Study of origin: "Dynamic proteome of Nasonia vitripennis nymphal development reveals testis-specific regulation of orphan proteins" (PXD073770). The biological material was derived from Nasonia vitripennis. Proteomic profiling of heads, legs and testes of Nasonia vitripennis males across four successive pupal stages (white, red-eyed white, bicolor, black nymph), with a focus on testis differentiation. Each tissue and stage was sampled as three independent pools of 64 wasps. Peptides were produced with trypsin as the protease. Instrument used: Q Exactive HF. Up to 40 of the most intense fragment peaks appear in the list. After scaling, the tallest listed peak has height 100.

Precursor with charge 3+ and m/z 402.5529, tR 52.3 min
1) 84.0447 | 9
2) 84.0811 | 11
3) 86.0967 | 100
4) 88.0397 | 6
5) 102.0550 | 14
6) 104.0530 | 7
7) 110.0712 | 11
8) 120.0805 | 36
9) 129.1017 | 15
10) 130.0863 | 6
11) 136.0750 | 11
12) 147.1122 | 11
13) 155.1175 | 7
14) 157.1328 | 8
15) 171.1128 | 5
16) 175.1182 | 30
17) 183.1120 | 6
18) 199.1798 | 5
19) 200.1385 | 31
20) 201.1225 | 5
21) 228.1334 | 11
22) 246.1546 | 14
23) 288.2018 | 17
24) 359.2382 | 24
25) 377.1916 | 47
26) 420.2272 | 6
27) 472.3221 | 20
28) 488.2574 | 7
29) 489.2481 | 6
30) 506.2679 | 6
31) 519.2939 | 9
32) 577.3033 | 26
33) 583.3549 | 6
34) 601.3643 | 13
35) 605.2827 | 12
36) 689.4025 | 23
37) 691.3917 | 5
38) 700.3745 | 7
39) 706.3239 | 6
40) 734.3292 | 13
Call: RYGPMELLAR
ID confidence: firm, 99%
Other possibilities: none
Elemental formula: C53H88N16O14S; Mass error: -1.5 ppm; Backbone bonds with an ion: 6 of 9; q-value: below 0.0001; Source protein: Alpha/beta hydrolase fold-3 domain-containing protein (A0A7M7GFA3); Location: 19-28; Taxon: Nasonia vitripennis; Precursor neutral mass: 1204.637 Da
Peak assignments: 86.0967 imm. L/I, 377.1916 b3+, 175.1182 y1+, 359.2382 y3+, 472.3221 y4+, 246.1546 y2+, 102.0550 imm. E, 734.3292 b6+, 601.3643 y5+, 605.2827 b5+, 136.0750 imm. Y, 84.0447 imm. E-H2O, 104.0530 imm. M, 583.3549 y5-H2O+